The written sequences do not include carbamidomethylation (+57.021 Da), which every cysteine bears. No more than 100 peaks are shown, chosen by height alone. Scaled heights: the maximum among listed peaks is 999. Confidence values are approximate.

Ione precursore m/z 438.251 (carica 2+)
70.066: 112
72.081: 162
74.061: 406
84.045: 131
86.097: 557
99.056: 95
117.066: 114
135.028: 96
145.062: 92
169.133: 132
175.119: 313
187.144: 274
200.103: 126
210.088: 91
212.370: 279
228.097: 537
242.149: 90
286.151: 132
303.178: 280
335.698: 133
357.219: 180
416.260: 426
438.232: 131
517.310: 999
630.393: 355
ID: GSTLTLQR
Chance of being right: 0.99
PTMs: none
Formula: C36H66N12O13
Share of listed intensity explained: 74%
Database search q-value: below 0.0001
Precursor neutral mass: 874.487 Da
Ions assigned:
y_1	175.119
y_2	303.178
y_3	416.260
y_4	517.310
y_5	630.393
b_2	145.062
y_2-NH3	286.151
y_6-H2O(2+)	357.219
b_3-H2O	228.097
a_2	117.066
int LQ	242.149
T immonium	74.061
Q-NH3 immonium	84.045
L/I immonium	86.097

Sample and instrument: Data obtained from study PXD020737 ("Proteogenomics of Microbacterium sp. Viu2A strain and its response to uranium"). Sample from Microbacterium sp. Conditions of this sample: strain: Viu2A. The protease used was trypsin. Instrument for these spectra: Q Exactive HF.